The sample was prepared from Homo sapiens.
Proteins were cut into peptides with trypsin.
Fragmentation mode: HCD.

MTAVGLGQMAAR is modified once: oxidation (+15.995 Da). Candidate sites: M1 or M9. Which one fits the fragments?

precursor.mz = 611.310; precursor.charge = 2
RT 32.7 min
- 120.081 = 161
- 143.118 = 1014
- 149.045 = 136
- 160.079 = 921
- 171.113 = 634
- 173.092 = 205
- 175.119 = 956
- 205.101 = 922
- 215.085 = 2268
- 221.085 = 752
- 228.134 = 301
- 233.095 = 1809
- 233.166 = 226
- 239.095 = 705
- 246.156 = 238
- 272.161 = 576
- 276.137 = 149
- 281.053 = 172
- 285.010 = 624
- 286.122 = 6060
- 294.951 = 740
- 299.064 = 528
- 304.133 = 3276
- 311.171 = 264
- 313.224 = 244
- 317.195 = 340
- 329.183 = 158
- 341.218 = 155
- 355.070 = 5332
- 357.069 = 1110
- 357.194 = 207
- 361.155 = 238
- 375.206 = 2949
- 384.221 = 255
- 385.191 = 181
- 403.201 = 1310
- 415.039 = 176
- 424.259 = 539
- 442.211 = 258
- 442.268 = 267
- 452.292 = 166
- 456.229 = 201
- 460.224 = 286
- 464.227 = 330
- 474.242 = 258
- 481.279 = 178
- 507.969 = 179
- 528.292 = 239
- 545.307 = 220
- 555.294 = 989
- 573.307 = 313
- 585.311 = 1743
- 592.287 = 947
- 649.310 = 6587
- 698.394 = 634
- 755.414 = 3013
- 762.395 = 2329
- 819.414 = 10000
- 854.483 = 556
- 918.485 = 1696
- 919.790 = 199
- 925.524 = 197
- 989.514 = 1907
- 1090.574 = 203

It sits on M9: MTAVGLGQM(ox)AAR. A modification at M9 accounts for b3 at 304.133, y6 at 649.310 and y8 at 819.414, whereas one at M1 does not.

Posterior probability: 99%
Interpreted peaks: 819.414 y8, 649.310 y6, 286.122 b3-H2O, 304.133 b3, 755.414 y8-CH4SO, 375.206 a4, 762.395 y7, 215.085 b2-H2O, 989.514 y10, 233.095 b2, 585.311 y6-CH4SO, 918.485 y9, 403.201 b4, 143.118 AV-CO internal, 555.294 b6-H2O, 175.119 y1, 592.287 y5, 205.101 a2, 171.113 AV internal, 698.394 y7-CH4SO, 272.161 TAV internal, 854.483 y9-CH4SO, 317.195 y3, 464.227 y4, 573.307 b6, 228.134 AVG internal, 460.224 b5, 442.211 b5-H2O, 528.292 y5-CH4SO, 246.156 y2, 173.092 TA internal, 1090.574 y11, 925.524 y10-CH4SO, 385.191 b4-H2O, 329.183 TAVG internal, 341.218 AVGL internal, 276.137 a3